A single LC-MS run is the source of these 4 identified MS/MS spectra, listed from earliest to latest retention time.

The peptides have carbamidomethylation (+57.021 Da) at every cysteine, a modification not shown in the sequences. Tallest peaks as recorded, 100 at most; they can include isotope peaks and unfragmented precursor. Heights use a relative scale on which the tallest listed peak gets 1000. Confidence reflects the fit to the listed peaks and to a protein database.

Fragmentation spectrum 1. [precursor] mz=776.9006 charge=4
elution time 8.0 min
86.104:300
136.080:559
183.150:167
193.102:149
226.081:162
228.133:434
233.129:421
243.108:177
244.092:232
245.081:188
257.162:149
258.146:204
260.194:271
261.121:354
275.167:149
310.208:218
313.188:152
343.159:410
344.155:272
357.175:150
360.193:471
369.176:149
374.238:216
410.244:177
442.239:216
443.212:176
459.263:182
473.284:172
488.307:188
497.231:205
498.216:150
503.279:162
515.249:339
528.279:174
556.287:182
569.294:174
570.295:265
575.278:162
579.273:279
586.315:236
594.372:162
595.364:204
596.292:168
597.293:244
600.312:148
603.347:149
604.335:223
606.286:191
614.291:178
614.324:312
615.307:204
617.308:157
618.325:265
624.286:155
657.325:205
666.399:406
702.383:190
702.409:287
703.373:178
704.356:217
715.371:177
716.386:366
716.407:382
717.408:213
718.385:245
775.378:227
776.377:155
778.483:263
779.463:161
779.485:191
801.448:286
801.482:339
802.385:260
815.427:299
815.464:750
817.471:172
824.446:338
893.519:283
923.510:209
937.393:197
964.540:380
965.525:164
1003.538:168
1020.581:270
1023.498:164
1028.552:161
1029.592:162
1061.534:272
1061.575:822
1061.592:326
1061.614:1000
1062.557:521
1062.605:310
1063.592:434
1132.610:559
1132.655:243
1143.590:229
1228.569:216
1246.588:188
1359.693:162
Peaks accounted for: 260.194 y2 +LK, 488.307 y4 +EV, 603.347 y5 +D, 702.409 y6 +V, 801.482 y7 +V, 964.540 y8 +Y, 1061.592 y9 +P, 1132.610 y10 +A, 515.249 b5, 614.324 b6 +V, 824.446 b8 +PI, 923.510 b9 +V, 586.315 y5-NH3, 369.176 b4-NH3, 497.231 b5-H2O, 498.216 b5-NH3, 597.293 b6-NH3
Candidate: SALNEVPIVYNQTSTQNIAPYVVDEVLK [high, 90%]
Calculated mass: 3103.6077 Da
Mass error: -11.1 ppm
Cleavages seen: 12 of 27
Precursor neutral mass: 3103.573 Da

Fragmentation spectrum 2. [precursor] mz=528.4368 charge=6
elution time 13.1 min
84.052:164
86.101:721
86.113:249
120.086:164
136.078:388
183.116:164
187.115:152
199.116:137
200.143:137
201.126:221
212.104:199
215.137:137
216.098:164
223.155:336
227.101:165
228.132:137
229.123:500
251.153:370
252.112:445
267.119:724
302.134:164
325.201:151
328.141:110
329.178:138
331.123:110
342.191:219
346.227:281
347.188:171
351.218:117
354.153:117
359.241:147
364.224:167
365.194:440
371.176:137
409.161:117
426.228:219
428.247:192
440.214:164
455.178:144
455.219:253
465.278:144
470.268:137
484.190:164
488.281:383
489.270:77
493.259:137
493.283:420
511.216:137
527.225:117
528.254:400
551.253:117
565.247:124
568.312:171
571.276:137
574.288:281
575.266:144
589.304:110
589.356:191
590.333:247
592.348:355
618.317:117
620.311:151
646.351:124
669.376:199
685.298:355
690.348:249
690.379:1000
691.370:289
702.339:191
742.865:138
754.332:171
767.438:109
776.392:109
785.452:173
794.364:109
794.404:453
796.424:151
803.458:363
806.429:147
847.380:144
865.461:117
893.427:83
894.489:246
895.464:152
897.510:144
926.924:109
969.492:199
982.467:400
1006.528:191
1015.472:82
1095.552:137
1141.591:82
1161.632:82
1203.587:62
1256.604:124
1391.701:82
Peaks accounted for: 359.241 y3 +IAR, 488.281 y4 +E, 690.379 y6 +TT, 803.458 y7 +L, 1161.632 y10 +MNL, 251.153 b2 +HL, 493.283 b4 +IE, 592.348 b5 +V, 794.404 b7 +SD, 618.317 b11^2, 470.268 y4-H2O, 785.452 y7-H2O, 346.227 b3-H2O, 776.392 b7-H2O, 223.155 a2, 302.134 int VSD, 331.123 int NDT, 440.214 int PNLD, 685.298 int PNLDMN
Candidate: HLIEVSDVINDTTQPNLDMNLLTTEIAR [high, 90%]
Calculated mass: 3164.6023 Da
Mass error: -7.9 ppm
Cleavages seen: 10 of 27
Precursor neutral mass: 3164.577 Da

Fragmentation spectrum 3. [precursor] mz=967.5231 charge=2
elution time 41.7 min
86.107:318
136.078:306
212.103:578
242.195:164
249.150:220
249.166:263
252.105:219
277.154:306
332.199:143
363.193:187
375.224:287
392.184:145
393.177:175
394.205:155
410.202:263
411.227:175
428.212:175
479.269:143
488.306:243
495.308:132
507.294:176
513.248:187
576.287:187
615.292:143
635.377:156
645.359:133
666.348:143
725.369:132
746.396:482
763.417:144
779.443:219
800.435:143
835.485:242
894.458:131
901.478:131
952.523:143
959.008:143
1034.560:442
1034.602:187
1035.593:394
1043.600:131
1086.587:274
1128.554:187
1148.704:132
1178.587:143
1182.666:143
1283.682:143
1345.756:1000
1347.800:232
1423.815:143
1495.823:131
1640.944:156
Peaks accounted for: 375.224 y3 +DLK, 488.306 y4 +L, 635.377 y5 +F, 1034.602 y9, 1345.756 y12 +PTL, 277.154 b2 +LY, 746.396 y6-NH3, 959.008 prec-NH3^2, 410.202 int TPNP, 136.078 imm Y
Candidate: LYTPNPTLSLAQFLDLK [high, 90%]
Calculated mass: 1933.0561 Da
Mass error: -12.6 ppm
Cleavages seen: 6 of 16
Protein: Chromosomal replication initiator protein DnaA (dnaA, O26057)
Precursor neutral mass: 1933.032 Da

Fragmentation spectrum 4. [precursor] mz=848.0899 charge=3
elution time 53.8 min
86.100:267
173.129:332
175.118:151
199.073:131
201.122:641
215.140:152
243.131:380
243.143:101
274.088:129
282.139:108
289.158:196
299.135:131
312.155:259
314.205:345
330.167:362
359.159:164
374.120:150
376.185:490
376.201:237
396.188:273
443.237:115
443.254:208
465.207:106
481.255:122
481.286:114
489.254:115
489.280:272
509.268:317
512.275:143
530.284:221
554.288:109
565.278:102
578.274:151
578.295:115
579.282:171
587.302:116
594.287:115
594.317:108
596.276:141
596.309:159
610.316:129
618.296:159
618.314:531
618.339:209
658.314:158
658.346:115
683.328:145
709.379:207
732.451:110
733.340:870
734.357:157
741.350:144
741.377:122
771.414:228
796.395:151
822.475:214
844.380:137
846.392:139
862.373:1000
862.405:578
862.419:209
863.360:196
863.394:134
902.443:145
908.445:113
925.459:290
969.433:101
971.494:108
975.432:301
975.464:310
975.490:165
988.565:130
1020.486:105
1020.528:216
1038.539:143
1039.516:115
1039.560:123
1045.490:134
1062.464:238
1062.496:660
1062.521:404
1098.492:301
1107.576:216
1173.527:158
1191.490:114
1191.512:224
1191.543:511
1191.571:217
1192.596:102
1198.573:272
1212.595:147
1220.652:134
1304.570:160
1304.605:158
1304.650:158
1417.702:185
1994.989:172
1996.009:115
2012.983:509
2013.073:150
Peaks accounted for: 175.118 y1 +R, 289.158 y2 +N, 376.201 y3 +S, 489.280 y4 +I, 618.314 y5 +E, 733.340 y6 +D, 862.405 y7 +E, 975.464 y8 +L, 1062.496 y9 +S, 1191.543 y10 +E, 596.276 y10^2, 1304.650 y11 +L, 1417.702 y12 +L, 2012.983 y18, 201.122 b2 +SL, 314.205 b3 +L, 443.254 b4 +E, 530.284 b5 +S, 925.459 b9, 1038.539 b10 +I, 359.159 y3-NH3, 844.380 y7-H2O, 1045.490 y9-NH3, 1173.527 y10-H2O, 1994.989 y18-H2O, 512.275 b5-H2O, 908.445 b9-NH3, 1020.528 b10-H2O, 1107.576 b11-H2O, 1220.652 b12-H2O, 173.129 a2, 243.131 int LE, 299.135 int PSN, 312.155 int LES-H2O, 330.167 int LES, 374.120 int EDE, 396.188 int PPSN, 509.268 int PPSNI, 1996.009 y18-H2O+i
Candidate: SLLESPPSNISLLESLEDEISNR [very high, 99%]
Calculated mass: 2541.2810 Da
Mass error: -13.0 ppm
Cleavages seen: 18 of 22
Protein: Isoprenyl transferase (BIZ48_05955, A0A0L0QXF7)
Precursor neutral mass: 2541.248 Da

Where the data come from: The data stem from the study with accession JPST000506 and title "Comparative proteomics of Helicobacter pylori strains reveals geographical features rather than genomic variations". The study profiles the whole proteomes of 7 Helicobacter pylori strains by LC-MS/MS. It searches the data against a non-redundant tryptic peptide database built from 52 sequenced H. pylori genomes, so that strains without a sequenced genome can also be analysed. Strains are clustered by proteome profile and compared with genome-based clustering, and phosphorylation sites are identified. The proteins underwent trypsin digestion.